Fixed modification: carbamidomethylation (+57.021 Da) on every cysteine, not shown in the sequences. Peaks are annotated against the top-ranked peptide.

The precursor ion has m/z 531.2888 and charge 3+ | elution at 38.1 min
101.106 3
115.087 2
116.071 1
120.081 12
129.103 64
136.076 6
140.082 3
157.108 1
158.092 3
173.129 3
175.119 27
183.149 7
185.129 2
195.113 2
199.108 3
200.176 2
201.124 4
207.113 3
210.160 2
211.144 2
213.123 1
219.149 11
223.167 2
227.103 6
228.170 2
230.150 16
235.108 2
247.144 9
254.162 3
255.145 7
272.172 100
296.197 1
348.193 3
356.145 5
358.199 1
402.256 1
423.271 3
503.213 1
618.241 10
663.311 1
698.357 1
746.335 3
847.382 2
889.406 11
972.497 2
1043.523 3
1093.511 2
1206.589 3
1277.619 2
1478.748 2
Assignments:
y1 +R: 175.119
y2 +P: 272.172
y5 +EFD: 663.311
y7 +PE: 889.406
b2 +KV: 228.170
y1-18: 157.108
y1-17: 158.092
y2-18: 254.162
y2-17: 255.145
b2-18: 210.160
b2-17: 211.144
a1: 101.106
a2: 200.176
int. VT-28: 173.129
int. PE-28: 199.108
int. VT: 201.124
int. VF-28: 219.149
int. PE: 227.103
int. TK: 230.150
int. VF: 247.144
int. FVT: 348.193
int. PEE: 356.145
int. PEEF: 503.213
int. PEEFD: 618.241
imm. F: 120.081
Possible identities:
* KVFVTKPEEFDPR	very likely
Mods: none | Formula: C74H114N18O21 | Calculated monoisotopic mass: 1590.8406 Da | Bonds covered: 5 of 12 | From protein: Class II fructose-1,6-bisphosphate aldolase (fba, A0A0B7GVL6) | Neutral mass: 1590.845 Da

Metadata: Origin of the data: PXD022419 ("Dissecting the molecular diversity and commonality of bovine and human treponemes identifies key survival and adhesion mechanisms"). Recorded for this sample: material: cell pellet. Proteins were digested with trypsin. Measured on Q Exactive.